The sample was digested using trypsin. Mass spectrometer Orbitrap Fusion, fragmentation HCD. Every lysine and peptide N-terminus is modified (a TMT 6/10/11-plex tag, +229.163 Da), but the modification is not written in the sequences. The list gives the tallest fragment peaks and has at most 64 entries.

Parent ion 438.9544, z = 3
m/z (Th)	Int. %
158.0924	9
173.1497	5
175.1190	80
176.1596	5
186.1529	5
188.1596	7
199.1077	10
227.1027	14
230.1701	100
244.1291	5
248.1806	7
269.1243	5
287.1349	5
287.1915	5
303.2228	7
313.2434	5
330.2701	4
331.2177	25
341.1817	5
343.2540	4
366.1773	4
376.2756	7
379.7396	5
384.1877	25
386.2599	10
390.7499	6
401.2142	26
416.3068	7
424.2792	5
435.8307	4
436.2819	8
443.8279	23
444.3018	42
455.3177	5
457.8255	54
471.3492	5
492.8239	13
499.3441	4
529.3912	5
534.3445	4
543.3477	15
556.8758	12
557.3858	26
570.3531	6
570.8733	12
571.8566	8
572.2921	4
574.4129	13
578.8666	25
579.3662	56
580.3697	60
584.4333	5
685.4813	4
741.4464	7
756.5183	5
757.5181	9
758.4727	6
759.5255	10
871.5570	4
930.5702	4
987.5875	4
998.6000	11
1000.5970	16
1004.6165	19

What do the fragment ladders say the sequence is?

The precursor sits at m/z 438.9544 with charge 3+, so the neutral mass is 1313.841 Da.

y series, reading in from the C-terminus, initial value water plus a proton (19.018):
y1 175.1190: +156.1012 = R
y3 401.2142: +226.0952 = a gap, perhaps E + P
y4 758.4727: +357.2585 = K(+229.16)
y5 871.5570: +113.0843 = L/I
From the last y ion to the intact peptide (MH+): 443.29 = a gap, perhaps L/I + T, after taking off the terminal +229.16

Stepping through the b ions from the N-terminus, beginning from a proton (1.007):
b1 331.2177: +330.2104 = T with the terminal +229.16
b2 444.3018: +113.0841 = L/I
b3 557.3858: +113.0840 = L/I

These singly charged ions give only part of the sequence: TLLK[gap 226.0952]R. Any L could be I.

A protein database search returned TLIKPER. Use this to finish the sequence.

The gap of 226.0952 is PE, calculated 226.095.
Total: 1313.844 Da calculated, 1313.841 Da from the precursor.

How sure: very high
Annotated peaks: {"158.0924": "y1-NH3", "175.1190": "y1", "199.1077": "internal-PE-CO", "227.1027": "internal-PE", "230.1701": "cleaved tag", "287.1349": "y2-NH3", "303.2228": "a1", "331.2177": "b1", "379.7396": "y4(2+)", "384.1877": "y3-NH3", "401.2142": "y3", "416.3068": "a2", "436.2819": "y5(2+)", "444.3018": "b2", "455.3177": "internal-KP", "457.8255": "b4(2+)", "471.3492": "internal-IK", "492.8239": "y6(2+)", "529.3912": "a3", "557.3858": "b3", "570.8733": "b6(2+)", "584.4333": "internal-LIK", "741.4464": "y4-NH3", "758.4727": "y4", "871.5570": "y5"}